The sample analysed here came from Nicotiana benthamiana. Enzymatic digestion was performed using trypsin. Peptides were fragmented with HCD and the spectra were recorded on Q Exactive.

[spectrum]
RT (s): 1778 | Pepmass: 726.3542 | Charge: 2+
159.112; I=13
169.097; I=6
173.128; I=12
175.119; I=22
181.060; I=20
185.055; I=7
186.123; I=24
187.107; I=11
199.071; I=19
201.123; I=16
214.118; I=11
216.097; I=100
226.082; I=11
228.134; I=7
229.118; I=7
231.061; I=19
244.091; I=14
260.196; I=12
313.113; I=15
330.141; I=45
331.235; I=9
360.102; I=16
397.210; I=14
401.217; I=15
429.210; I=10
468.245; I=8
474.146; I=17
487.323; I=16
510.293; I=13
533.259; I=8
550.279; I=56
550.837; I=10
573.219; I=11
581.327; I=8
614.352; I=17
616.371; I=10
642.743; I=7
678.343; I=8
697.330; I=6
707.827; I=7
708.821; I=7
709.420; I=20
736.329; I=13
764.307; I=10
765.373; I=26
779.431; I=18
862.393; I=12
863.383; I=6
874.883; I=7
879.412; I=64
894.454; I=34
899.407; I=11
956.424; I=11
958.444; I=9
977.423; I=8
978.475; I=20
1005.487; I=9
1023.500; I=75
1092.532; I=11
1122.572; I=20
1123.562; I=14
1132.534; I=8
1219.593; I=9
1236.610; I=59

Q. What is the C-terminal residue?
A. Lysine, written K.

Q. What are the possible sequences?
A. SQNVEDYENIIK (prob. 0.99)

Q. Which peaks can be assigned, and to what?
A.
- 260.20: y2
- 487.32: y4
- 616.37: y5
- 779.43: y6
- 894.45: y7
- 1023.50: y8
- 1122.57: y9
- 1236.61: y10
- 216.10: b2
- 330.14: b3
- 429.21: b4
- 1005.49: y8-H2O
- 1219.59: y10-NH3
- 199.07: b2-NH3
- 313.11: b3-NH3
- 401.22: a4
Probable second peptide in the scan: DDENVNSQPFMR (2+, m/z 726.31): y1 175.12, b2 231.06, b3 360.10, b4 474.15, y4 550.28, b5 573.22, y5 678.34, y6 765.37, y7 879.41, y8 978.48, y9 1092.53